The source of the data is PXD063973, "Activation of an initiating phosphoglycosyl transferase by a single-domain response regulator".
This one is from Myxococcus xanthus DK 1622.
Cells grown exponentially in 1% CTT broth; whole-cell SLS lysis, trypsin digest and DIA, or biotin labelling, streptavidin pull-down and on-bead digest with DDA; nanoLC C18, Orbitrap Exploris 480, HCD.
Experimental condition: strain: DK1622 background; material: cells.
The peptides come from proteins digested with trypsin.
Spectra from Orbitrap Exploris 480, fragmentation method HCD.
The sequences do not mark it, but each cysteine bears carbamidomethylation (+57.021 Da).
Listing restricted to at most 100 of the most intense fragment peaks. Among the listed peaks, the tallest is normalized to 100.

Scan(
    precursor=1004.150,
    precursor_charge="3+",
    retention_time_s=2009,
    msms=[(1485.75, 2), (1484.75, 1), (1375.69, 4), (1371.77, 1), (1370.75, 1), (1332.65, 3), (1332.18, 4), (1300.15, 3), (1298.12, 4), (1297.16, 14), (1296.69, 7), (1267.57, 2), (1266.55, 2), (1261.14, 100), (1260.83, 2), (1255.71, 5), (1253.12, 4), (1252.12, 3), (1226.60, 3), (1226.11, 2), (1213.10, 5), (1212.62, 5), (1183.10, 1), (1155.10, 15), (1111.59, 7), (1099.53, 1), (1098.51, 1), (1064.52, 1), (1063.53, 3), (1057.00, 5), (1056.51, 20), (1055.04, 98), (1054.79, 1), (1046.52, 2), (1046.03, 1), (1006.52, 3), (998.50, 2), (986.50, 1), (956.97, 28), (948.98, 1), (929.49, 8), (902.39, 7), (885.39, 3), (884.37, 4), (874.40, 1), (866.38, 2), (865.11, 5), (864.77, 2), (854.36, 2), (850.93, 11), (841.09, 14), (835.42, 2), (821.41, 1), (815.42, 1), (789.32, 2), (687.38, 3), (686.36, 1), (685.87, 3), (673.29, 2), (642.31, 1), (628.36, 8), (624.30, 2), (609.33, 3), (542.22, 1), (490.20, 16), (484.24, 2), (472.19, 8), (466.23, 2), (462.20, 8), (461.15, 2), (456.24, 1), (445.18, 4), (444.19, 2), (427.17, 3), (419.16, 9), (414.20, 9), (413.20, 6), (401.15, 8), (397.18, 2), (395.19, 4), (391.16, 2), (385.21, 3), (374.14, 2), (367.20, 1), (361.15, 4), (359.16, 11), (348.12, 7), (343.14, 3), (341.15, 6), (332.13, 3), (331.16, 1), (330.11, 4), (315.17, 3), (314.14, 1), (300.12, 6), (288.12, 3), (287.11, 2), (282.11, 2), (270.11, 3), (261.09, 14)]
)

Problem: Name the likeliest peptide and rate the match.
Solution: {"MESAAPDSLPVPDASGDDLRAVEELAQAR": "99%"}

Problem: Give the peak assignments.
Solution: y24++ (1261.14) | y20++ (1055.04) | y18++ (956.97) | b5 (490.20) | y22++ (1155.10) | b2 (261.09) | internal ESAA (359.16) | y16++ (850.93) | b4 (419.16) | b4-H2O (401.15) | y11++ (628.36) | a5 (462.20) | b5-H2O (472.19) | b3 (348.12) | b9 (902.39) | y21++ (1111.59) | internal PDS (300.12) | internal PDSL (413.20) | y11 (1255.71) | y23++ (1212.62) | b9-H2O (884.37) | y27++ (1375.69) | b3-H2O (330.11) | y26++ (1332.18) | internal ESA (288.12) | y24-H2O++ (1252.12) | internal PDSLPV (609.33) | y6 (687.38) | internal ESA-H2O (270.11) | y19++ (1006.52) | y12++ (685.87) | y20-NH3++ (1046.52) | a4 (391.16) | b8 (789.32) | internal PDS-H2O (282.11) | y13 (1485.75) | y20-H2O++ (1046.03) | y12 (1370.75) | y15++ (815.42) | b11 (1098.51) | a9 (874.40)

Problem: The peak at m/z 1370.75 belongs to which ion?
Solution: The peak at m/z 1370.75 is assigned to y12, which represents the last 12 residues (DLRAVEELAQAR), charge 1+.

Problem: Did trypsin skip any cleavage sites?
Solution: Missed cleavages: 1; C-terminal to R20.